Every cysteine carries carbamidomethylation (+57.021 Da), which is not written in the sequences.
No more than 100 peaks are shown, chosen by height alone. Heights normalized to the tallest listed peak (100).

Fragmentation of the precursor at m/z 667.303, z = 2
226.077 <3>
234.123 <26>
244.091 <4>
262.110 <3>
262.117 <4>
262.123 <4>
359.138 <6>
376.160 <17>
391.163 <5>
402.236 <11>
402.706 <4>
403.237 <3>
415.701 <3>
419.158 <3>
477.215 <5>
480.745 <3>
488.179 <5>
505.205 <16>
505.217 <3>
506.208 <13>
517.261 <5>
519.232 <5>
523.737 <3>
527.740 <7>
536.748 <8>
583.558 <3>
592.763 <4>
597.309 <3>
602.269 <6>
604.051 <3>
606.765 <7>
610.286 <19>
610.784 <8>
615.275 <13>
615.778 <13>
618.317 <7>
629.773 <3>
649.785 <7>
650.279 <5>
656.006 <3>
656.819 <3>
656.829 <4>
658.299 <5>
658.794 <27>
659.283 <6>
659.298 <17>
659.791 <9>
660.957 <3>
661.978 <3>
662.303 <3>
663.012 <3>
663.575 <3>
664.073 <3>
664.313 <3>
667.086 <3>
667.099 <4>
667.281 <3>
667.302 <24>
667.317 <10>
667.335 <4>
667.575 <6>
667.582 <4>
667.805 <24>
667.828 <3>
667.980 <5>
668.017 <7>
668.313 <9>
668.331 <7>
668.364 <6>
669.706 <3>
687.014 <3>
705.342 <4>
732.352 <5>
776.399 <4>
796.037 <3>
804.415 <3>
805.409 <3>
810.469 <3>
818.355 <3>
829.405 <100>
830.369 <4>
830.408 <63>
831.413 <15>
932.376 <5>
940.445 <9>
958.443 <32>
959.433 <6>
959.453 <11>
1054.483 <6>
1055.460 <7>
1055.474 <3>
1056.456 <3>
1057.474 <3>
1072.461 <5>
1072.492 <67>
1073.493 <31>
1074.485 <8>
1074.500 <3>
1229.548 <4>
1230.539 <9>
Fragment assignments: 402.236 -> y4, 517.261 -> y5 +D, 618.317 -> y6 +T, 732.352 -> y7 +N, 829.405 -> y8 +P, 958.443 -> y9 +E, 1072.492 -> y10 +N, 536.748 -> y10²⁺, 610.286 -> y11²⁺ +F, 262.117 -> b2 +NF, 376.160 -> b3 +N, 505.205 -> b4 +E, 932.376 -> b8, 940.445 -> y9-H2O, 1054.483 -> y10-H2O, 1055.460 -> y10-NH3, 527.740 -> y10-H2O²⁺, 359.138 -> b3-NH3, 488.179 -> b4-NH3, 234.123 -> a2, 658.299 -> parent-H2O²⁺, 658.794 -> parent-NH3²⁺, 667.302 -> parent²⁺, 244.091 -> int NE, 391.163 -> int FNE, 403.237 -> y4 M+1, 610.784 -> y11²⁺ M+1, 659.298 -> parent-NH3²⁺ M+1, 830.408 -> y8 M+1, 831.413 -> y8 M+2, 959.453 -> y9 M+1, 1056.456 -> y10-NH3 M+1, 1073.493 -> y10 M+1, 1074.500 -> y10 M+2
Sequences that fit:
- NFNEPNTDGPTK, probability 99%
Modifications: none
Chemical formula: C56H84N16O22
Matched intensity: 64%
From protein: Tungsten-containing aldehyde ferredoxin oxidoreductase (NEF87_000184, A0ABY6HK49)
Position in protein: 572-583
Taxon: Candidatus Lokiarchaeum
Residues the ladder does not order: G9-K12

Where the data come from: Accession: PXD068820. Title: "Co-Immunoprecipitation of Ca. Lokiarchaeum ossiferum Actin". Biological source: Candidatus Lokiarchaeum ossiferum. The study asks which proteins interact with the archaeal actin homologue (Lokiactin) in the Asgard archaeon Candidatus Lokiarchaeum ossiferum, as part of work on actin-dependent protrusion dynamics and crawling motility. Formaldehyde-crosslinked enrichment cultures were lysed, and Lokiactin complexes were immunoprecipitated with an anti-Lokiactin antibody, with IgG beads as the negative control, in replicate pull-downs. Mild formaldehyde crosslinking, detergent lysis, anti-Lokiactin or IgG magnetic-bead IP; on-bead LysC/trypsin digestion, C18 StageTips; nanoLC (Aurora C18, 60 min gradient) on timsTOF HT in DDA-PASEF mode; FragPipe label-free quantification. Sample details: material: formaldehyde-crosslinked cell lysate; treatment: IgG beads (control); extract: immunoprecipitation, on-bead digest. Proteolysis: trypsin. MS instrument: timsTOF HT.